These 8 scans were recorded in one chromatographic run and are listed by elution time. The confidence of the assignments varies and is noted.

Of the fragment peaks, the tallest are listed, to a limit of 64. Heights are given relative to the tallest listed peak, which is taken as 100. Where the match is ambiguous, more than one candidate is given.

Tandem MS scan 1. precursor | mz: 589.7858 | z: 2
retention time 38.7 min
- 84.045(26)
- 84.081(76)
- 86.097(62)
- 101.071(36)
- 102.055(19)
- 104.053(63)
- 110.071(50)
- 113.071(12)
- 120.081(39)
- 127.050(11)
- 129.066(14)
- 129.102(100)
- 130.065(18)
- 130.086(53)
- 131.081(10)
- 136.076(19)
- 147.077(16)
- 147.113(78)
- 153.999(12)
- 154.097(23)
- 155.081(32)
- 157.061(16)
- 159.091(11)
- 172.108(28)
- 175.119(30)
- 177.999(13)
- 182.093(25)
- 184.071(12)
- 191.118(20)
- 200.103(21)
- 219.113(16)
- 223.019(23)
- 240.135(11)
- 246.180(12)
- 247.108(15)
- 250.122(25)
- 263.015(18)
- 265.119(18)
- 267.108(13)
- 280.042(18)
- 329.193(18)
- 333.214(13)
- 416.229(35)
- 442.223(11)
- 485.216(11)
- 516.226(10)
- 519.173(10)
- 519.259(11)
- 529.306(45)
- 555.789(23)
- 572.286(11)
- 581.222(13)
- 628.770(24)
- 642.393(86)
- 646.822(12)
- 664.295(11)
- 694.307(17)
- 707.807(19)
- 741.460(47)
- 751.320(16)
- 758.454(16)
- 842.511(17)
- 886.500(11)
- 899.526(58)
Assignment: GC[Cysteinyl]GTVLLSGPR
Assignment confidence: highly likely
Could also be: none
Precursor error: -1.1 ppm | Measured neutral mass: 1177.557 Da | Order taken from the database: G1-C2, G9-P10
Marked peaks:
86.097 immonium L/I
175.119 y1
280.042 b2
329.193 y3
416.229 y4
519.173 b5-H2O
529.306 y5
642.393 y6
741.460 y7
842.511 y8
899.526 y9

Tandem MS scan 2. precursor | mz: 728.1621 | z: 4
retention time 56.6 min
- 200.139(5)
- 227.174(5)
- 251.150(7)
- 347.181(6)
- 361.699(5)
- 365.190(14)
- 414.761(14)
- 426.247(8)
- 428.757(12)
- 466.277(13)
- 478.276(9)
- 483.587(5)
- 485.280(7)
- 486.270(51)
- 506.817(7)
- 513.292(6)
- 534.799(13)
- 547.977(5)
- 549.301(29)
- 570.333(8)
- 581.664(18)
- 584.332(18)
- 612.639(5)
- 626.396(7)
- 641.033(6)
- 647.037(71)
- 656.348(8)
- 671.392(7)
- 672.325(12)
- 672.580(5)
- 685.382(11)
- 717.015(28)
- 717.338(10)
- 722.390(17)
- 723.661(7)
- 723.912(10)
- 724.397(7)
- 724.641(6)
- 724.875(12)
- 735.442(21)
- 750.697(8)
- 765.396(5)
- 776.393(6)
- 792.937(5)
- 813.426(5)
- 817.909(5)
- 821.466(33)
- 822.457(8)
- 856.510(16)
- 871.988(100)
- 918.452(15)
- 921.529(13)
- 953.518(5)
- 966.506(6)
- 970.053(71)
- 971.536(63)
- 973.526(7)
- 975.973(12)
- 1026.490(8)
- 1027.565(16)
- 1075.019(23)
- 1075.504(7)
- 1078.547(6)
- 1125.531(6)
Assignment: no peptide assigned
Measured neutral mass: 2908.619 Da

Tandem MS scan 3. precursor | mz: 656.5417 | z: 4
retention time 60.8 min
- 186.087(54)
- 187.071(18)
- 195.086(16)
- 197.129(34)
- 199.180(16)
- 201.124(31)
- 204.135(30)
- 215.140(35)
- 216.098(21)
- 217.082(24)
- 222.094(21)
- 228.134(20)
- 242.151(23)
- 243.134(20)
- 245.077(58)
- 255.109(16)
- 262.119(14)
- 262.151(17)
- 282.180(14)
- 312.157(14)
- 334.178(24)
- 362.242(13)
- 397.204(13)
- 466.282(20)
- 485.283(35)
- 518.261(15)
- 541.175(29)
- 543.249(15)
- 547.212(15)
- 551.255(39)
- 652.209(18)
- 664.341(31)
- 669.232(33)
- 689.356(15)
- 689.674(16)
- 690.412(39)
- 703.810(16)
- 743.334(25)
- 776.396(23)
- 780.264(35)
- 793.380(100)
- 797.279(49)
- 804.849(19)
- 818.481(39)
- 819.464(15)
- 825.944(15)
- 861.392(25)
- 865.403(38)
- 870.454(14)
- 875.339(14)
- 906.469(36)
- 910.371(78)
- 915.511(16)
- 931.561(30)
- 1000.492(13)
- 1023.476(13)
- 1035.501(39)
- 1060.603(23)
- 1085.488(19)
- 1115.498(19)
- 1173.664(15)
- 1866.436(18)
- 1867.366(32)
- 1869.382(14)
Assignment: NASNPLAHYDTTADEILQQC[Cysteinyl]DGK
Assignment confidence: about even
Could also be: none
Measured neutral mass: 2622.138 Da
Marked peaks:
186.087 b2
204.135 y2
255.109 b3-H2O
282.180 int PLA
541.175 y4
652.209 y5-NH3
669.232 y5
780.264 y6-NH3
797.279 y6
910.371 y7
1023.476 y8

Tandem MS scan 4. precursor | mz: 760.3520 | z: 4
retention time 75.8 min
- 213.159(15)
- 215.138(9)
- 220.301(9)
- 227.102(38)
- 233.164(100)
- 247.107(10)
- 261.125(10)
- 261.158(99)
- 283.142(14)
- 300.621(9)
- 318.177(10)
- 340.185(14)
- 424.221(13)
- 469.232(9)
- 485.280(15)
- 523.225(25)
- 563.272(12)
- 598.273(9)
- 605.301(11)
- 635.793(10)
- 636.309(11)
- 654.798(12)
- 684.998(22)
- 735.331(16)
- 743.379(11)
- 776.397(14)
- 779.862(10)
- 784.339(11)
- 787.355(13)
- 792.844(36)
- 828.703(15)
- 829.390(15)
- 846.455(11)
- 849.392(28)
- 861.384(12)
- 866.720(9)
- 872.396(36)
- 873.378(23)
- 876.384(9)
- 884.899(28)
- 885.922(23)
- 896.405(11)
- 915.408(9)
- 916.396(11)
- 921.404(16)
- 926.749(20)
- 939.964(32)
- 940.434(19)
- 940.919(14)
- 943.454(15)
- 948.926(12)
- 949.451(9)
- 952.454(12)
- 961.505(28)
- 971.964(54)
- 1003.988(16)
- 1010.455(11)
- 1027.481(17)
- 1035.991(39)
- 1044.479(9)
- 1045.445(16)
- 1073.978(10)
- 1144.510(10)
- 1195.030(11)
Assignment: IFYPEIEEVQALDDTERGSGGFGSTGKN with a sodium ion in place of a proton (+21.982 Da) (unlocalised)
Assignment confidence: about even
Could also be: none
Measured neutral mass: 3037.379 Da
Marked peaks:
227.102 int PE
233.164 a2
261.158 b2
318.177 y3
340.185 int PEI
424.221 b3
563.272 y6
735.331 y15++
784.339 y16-NH3++
792.844 y16++
849.392 y17++
872.396 y25+++
876.384 y18-NH3++
884.899 y18++
926.749 y26+++
940.434 y19-NH3++
948.926 y19++
1027.481 b17-NH3++
1035.991 b17++
1073.978 y21++
1195.030 y23++

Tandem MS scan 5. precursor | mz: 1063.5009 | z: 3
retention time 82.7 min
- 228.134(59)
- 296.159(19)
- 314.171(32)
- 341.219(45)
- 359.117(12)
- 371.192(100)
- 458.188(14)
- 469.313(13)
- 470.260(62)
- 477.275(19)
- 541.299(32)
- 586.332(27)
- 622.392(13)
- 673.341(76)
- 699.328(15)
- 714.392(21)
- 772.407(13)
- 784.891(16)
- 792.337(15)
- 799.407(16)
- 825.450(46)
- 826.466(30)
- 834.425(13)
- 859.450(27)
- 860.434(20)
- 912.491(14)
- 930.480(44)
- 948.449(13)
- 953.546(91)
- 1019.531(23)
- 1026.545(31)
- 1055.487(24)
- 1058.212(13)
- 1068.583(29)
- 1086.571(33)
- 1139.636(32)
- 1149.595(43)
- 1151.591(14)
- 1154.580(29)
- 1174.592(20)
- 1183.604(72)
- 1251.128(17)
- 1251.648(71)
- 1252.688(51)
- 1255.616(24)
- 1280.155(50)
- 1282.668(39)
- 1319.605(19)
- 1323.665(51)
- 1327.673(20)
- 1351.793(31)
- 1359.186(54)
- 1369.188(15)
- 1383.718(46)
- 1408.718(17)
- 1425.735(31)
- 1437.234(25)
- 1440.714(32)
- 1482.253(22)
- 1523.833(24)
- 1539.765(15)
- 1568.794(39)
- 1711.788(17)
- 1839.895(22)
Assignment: N[Deamidated]ASGQTHYLSLSGFELYGTVNGVCEDQLGK
Assignment confidence: less likely
Could also be: NASGQTHYLSLSGFELYGTVN[Deamidated]GVCEDQLGK (less likely); NASGQTHYLSLSGFELYGTVNGVCEDQLGK as its M+1 isotope (less likely); AAEAGEAVASPMDDGFVSLDSPSYVLYRDR (less likely)
Measured neutral mass: 3187.481 Da
Marked peaks (best match):
948.449 y9
1055.487 b20-NH3++
1319.605 y13

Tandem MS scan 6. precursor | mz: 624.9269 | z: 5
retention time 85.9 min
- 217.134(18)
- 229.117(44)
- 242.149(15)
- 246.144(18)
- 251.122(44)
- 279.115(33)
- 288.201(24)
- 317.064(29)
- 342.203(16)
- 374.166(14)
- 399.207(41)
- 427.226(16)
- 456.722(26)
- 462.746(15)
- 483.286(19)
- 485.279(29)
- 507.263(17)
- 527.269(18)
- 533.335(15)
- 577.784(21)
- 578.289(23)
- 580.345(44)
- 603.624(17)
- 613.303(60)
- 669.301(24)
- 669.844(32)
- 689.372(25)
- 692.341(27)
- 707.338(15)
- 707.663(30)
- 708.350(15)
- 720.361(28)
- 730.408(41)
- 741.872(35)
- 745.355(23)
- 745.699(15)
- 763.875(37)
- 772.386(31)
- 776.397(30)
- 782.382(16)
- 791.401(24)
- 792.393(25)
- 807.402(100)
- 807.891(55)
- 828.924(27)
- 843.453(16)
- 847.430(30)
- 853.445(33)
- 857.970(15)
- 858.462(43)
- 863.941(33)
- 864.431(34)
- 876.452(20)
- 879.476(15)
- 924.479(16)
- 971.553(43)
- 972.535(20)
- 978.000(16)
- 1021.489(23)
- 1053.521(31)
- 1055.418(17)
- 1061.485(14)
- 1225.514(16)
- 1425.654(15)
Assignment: GGLRPGSLDAEIDLLSSTLAELN[Deamidated]GGRGHASR
Assignment confidence: about even
Could also be: none
Measured neutral mass: 3119.598 Da
Marked peaks:
342.203 int IDL
399.207 y8++
427.226 b9++
456.722 y9++
462.746 b10++
527.269 y5
577.784 y11++
578.289 y11++ M+1
613.303 y12++
669.844 y13++
720.361 y14++
763.875 y15++
807.402 y16++
853.445 b9
863.941 y17++
924.479 b10
978.000 y19++
1053.521 b11

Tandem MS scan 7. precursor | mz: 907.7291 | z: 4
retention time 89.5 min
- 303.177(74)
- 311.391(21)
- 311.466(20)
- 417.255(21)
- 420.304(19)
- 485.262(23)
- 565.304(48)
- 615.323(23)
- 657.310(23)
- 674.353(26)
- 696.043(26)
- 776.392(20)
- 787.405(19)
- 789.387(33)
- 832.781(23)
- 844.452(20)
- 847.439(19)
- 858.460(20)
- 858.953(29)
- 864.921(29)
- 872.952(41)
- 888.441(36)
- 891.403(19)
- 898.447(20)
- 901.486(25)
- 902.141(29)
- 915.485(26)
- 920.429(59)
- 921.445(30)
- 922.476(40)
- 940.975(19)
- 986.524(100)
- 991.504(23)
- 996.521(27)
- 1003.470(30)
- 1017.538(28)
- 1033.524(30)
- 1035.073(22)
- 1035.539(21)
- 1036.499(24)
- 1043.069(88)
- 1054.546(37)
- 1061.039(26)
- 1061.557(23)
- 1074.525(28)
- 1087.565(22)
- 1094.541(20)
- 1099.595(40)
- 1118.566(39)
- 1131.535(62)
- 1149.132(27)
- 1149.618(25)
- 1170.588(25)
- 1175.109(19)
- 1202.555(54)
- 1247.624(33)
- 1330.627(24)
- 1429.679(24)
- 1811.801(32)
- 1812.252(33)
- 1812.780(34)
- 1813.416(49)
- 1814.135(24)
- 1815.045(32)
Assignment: KGNTPLWLAANGGHLDVVQLLVQAGADVDAADNRK as its M+1 isotope
Assignment confidence: highly likely
Could also be: none
Measured neutral mass: 3626.887 Da (M+1 peak) | Order taken from the database: K1-V17, A30-D32, N33-K35
Marked peaks:
417.255 y3
615.323 b18+++
657.310 y13-NH3++
674.353 y6
789.387 y7
832.781 b24+++
872.952 b17++
888.441 y8
922.476 b18++
986.524 b19++
1003.470 y9
1035.539 b10-NH3
1043.069 b20++
1074.525 y10
1099.595 b21++
1131.535 y11
1149.132 b22++
1149.618 b11-NH3
1202.555 y12
1330.627 y13
1429.679 y14

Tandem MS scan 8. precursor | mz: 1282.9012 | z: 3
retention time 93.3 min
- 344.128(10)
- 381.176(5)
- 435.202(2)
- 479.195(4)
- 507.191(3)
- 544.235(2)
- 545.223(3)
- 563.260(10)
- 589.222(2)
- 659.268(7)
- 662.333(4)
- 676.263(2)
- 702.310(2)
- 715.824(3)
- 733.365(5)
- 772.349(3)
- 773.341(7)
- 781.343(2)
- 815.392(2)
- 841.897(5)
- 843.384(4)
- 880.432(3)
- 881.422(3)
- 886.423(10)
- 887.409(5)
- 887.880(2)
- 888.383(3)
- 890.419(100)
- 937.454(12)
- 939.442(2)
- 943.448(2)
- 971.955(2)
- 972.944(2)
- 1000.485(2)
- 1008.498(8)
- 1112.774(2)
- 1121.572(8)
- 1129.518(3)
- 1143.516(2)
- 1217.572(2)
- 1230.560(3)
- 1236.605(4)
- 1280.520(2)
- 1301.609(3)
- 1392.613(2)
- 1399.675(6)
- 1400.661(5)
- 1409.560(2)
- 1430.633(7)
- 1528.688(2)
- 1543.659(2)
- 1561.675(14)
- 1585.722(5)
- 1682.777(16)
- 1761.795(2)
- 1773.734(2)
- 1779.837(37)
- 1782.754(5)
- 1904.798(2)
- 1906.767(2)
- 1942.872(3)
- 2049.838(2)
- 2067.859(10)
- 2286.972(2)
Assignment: ACGKAGCALLGGET[Dehydrated]AEM[Oxidation]PDMYPPGEYDLAGFAVGAMER
Assignment confidence: less likely
Could also be: ACGKAGCALLGGE[Dehydrated]TAEM[Oxidation]PDMYPPGEYDLAGFAVGAMER (less likely); ACGKAGCALLGGETAE[Dehydrated]M[Oxidation]PDMYPPGEYDLAGFAVGAMER (less likely)
Measured neutral mass: 3845.682 Da
Marked peaks (best match):
344.128 int PDM
381.176 int PPGE
435.202 y3
507.191 int PDMY
563.260 y5
659.268 int PPGEYD
662.333 y6
733.365 y7
772.349 b17-H2O++
781.343 b17++
841.897 y16++
880.432 y8
881.422 y17-H2O++
890.419 y17++
937.454 y9
971.955 y18++
1008.498 y10
1121.572 y11
1143.516 y21++
1236.605 y12
1399.675 y13
1528.688 y14
1543.659 b17-H2O
1561.675 b17
1585.722 y15
1682.777 y16
1773.734 b19
1779.837 y17
1904.798 b20
1942.872 y18
2049.838 b21-H2O
2067.859 b21

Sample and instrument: The sample derives from Homo sapiens. Recorded for this sample: strain: HEK293; material: cell lysate; extract: GFP-Trap affinity pull-down. The protein sample was treated with trypsin for digestion. Measured on Q Exactive HF-X (HCD).